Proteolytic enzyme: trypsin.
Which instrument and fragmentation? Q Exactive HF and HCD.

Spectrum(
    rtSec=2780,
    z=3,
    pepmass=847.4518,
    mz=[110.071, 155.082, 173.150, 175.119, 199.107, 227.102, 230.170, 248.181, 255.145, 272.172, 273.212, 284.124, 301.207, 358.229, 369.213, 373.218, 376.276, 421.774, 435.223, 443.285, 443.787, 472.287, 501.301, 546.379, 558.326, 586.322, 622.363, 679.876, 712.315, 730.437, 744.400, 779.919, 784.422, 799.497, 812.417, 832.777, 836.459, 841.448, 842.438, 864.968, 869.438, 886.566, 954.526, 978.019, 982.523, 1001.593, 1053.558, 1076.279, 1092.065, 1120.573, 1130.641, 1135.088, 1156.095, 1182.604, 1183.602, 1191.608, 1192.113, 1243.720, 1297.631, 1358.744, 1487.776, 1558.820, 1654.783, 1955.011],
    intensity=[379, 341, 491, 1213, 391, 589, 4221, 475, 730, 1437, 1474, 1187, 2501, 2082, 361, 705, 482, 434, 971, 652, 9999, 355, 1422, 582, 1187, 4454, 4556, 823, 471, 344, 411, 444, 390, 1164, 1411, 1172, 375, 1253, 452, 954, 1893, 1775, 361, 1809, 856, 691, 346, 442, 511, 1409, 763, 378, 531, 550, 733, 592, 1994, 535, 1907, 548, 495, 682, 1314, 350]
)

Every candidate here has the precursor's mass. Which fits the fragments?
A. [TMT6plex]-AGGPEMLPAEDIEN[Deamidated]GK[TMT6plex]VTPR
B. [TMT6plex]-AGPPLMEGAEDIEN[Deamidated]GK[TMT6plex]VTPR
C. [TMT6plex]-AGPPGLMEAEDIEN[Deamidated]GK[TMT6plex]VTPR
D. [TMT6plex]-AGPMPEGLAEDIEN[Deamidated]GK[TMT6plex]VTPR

D ([TMT6plex]-AGPMPEGLAEDIEN[Deamidated]GK[TMT6plex]VTPR).

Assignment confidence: 99%
Peak identities:
  155.08 int. GP
  175.12 y(1)
  199.11 int. TP
  227.10 int. PE
  230.17 intact tag
  255.15 y(2)-NH3
  272.17 y(2)
  273.21 a(1)
  284.12 int. PEG
  301.21 b(1)
  358.23 b(2)
  373.22 y(3)
  443.79 y(6)++
  472.29 y(4)
  501.30 y(7)++
  558.33 a(4)
  586.32 b(4)
  622.36 y(9)++
  679.88 y(10)++
  744.40 y(11)++
  779.92 y(12)++
  784.42 a(6)
  812.42 b(6)
  836.46 y(13)++
  841.45 prec-H2O+++
  864.97 y(14)++
  869.44 b(7)
  886.57 y(6)
  954.53 a(8)
  978.02 y(16)++
  982.52 b(8)
  1001.59 y(7)
  1053.56 b(9)
  1092.07 y(18)++
  1120.57 y(19)++
  1130.64 y(8)
  1135.09 b(18)++
  1182.60 b(10)
  1183.60 b(10) 13C
  1243.72 y(9)
  1297.63 b(11)
  1358.74 y(10)
  1487.78 y(11)
  1558.82 y(12)
  1654.78 b(14)
  1955.01 y(16)